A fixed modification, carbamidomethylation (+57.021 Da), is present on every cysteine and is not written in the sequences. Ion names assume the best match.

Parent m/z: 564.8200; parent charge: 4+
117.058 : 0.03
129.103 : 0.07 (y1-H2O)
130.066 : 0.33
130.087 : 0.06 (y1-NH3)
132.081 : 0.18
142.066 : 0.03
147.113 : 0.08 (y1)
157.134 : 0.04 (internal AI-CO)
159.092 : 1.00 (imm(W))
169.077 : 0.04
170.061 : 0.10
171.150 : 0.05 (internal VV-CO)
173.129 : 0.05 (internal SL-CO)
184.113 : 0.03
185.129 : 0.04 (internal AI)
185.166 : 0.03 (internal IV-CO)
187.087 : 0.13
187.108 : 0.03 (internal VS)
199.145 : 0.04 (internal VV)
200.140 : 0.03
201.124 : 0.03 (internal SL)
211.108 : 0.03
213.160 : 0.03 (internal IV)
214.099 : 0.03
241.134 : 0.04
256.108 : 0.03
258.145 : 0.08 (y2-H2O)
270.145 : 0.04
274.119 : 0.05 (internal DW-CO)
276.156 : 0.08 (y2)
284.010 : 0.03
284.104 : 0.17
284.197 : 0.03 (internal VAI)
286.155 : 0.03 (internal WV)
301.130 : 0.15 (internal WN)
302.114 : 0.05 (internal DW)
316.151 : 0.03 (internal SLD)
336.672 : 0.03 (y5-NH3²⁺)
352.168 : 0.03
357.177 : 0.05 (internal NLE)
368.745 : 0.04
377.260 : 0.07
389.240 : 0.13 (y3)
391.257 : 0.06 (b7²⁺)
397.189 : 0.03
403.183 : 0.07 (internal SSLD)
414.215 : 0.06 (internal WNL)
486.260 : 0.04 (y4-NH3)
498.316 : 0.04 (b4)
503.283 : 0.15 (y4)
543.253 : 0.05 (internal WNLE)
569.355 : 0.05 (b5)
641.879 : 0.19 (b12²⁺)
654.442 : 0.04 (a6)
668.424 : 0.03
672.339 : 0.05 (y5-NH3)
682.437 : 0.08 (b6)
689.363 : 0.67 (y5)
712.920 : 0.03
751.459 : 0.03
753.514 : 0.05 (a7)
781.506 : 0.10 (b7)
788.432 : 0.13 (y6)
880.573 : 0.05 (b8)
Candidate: RNKVAIVVSSLDWVWNLEK
ID confidence: very strong
Mods: none | Precursor error: +3.7 ppm | Bonds covered: 12 of 18 | Protein match: Leucine-rich repeat transmembrane neuronal protein 1 (LRRTM1, Q86UE6) | Location: 242-260 | Organism: Homo sapiens | Precursor neutral mass: 2255.251 Da

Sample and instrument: Species sampled: Homo sapiens. The protease used was trypsin. Which fragmentation method? HCD.